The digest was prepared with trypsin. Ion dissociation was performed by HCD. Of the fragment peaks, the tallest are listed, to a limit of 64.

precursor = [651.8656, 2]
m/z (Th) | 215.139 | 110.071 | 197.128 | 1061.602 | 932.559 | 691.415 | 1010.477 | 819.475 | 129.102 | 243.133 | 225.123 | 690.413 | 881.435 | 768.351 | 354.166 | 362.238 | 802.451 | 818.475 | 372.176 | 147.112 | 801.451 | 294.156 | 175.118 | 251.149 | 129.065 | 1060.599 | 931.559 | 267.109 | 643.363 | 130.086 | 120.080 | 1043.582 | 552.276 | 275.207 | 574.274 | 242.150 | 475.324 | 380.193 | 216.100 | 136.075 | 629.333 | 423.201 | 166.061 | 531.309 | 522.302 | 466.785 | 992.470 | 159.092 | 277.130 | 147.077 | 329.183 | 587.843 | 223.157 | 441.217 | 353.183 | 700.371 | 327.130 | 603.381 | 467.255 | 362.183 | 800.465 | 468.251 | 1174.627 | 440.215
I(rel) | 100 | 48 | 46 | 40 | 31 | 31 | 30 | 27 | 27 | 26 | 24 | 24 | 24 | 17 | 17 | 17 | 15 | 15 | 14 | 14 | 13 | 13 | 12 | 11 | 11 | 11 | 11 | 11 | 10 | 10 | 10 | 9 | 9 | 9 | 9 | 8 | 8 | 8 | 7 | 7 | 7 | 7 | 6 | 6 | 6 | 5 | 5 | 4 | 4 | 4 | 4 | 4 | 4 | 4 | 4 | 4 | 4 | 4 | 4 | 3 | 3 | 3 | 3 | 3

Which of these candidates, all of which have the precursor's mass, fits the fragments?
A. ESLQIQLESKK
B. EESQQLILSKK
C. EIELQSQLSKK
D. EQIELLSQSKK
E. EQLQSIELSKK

C, namely EIELQSQLSKK. The number of matched b and y ions is 3 for A, 4 for B, 11 for C, 5 for D and 5 for E.

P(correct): 0.99
Fragment assignments:
215.139	a2+
129.102	y1-H2O+
243.133	b2+
225.123	b2-H2O+
690.413	y6+
354.166	b3-H2O+
362.238	y3+
818.475	y7+
372.176	b3+
147.112	y1+
801.451	y7-NH3+
1060.599	y9+
931.559	y8+
130.086	y1-NH3+
275.207	y2+
475.324	y4+
329.183	int. LQS
603.381	y5+
800.465	y7-H2O+